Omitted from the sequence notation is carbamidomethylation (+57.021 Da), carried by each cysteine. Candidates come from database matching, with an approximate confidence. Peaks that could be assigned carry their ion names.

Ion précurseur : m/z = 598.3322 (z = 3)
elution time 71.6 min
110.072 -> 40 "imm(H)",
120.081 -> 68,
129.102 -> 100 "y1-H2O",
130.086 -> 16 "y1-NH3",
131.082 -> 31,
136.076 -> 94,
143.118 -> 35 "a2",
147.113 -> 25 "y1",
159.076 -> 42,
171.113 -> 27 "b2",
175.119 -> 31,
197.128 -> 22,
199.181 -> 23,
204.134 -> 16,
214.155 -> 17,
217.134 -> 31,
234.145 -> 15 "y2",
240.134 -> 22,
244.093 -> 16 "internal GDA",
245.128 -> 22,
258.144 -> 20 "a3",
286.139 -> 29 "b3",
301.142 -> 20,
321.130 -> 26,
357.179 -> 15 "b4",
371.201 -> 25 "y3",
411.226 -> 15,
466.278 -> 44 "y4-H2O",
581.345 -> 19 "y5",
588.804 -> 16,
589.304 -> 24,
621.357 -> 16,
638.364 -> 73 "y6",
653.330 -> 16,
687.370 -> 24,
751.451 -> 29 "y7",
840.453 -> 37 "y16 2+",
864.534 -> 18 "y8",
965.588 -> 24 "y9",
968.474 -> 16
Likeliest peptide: IGDALDDKTLIGPLHSK - 99%
Modifications: none
Chemical formula: C79H133N21O26
Calculated mass: 1791.9731 Da
Matched intensity: 51%
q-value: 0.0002
Observed mass: 1791.975 Da

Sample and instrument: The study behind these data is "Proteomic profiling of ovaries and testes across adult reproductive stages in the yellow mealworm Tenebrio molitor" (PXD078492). Biological source: Tenebrio molitor. Peptides were generated by digestion with trypsin. Spectra were recorded on Q Exactive HF using HCD fragmentation.